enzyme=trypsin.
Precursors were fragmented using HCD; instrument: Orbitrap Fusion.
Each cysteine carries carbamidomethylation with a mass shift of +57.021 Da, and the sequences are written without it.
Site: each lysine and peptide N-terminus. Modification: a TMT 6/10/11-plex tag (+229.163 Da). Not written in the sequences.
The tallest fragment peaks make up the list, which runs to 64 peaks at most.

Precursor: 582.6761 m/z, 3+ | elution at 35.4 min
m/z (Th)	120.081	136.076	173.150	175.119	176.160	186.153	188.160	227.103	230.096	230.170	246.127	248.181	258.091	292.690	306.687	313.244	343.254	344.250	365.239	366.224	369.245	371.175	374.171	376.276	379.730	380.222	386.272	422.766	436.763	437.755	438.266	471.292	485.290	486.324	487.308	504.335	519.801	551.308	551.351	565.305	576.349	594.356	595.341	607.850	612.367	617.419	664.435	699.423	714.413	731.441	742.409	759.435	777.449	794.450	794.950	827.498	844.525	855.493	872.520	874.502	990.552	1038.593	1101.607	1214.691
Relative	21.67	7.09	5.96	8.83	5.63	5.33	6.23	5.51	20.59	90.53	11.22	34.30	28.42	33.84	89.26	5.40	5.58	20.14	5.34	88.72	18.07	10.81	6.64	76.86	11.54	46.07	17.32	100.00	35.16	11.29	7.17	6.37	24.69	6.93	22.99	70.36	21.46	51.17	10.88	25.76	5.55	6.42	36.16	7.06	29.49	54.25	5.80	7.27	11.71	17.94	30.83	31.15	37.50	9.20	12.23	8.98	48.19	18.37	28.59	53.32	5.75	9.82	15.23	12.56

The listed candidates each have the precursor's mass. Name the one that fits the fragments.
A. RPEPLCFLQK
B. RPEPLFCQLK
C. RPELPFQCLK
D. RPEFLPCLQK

D
The number of matched b and y ions is 7 for A, 8 for B, 6 for C and 15 for D.

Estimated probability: 99%
Identified fragments: {"376.276": "y1", "504.335": "y2", "617.419": "y3", "777.449": "y4", "874.502": "y5", "437.755": "y5++", "386.272": "b1", "612.367": "b3", "306.687": "b3++", "759.435": "b4", "380.222": "b4++", "872.520": "b5", "436.763": "b5++", "485.290": "b6++", "565.305": "b7++", "486.324": "y2-H2O", "487.308": "y2-NH3", "594.356": "b3-H2O", "595.341": "b3-NH3", "742.409": "b4-NH3", "855.493": "b5-NH3", "731.441": "a4", "844.525": "a5", "227.103": "internal-PE", "230.096": "internal-PC-CO", "258.091": "internal-PC", "371.175": "internal-LPC", "374.171": "internal-PEF", "120.081": "F immonium", "230.170": "whole tag"}